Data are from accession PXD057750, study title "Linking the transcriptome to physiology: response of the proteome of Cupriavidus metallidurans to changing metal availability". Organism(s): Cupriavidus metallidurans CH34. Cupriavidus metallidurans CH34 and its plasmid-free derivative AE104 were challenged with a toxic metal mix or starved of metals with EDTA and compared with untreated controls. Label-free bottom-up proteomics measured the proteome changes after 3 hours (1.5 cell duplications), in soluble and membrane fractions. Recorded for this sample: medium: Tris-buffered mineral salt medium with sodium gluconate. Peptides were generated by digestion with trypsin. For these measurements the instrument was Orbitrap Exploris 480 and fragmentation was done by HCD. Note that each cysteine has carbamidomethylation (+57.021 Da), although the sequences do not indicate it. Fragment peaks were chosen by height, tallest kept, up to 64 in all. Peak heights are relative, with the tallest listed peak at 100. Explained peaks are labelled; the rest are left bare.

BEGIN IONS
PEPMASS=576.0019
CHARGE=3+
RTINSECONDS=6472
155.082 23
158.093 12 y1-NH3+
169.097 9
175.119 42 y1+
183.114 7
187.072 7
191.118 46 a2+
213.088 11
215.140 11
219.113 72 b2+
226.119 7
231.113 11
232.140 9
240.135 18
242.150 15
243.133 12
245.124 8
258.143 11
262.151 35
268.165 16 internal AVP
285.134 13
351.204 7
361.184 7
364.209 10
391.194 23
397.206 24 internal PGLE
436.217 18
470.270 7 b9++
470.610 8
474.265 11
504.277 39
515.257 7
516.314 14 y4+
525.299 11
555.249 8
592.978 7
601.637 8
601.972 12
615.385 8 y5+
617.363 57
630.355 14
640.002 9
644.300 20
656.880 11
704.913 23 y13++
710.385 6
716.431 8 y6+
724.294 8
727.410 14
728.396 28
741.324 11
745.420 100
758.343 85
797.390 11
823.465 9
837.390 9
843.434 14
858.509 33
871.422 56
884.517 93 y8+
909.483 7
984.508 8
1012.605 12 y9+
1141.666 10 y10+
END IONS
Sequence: FAVPGLEKPATVLIDR
Confidence: very strong, 99%
Modifications: none; Theoretical neutral mass: 1724.9825 Da; Matched intensity: 30%; Cleavages seen: 10 of 15; From protein: Penicillin amidase (Peptidase S45) (Rmet_5635, Q1LBI2); Protein's organism: Cupriavidus metallidurans; Order not fixed by the main ion series: F1-A2, P4-L6, L13-D15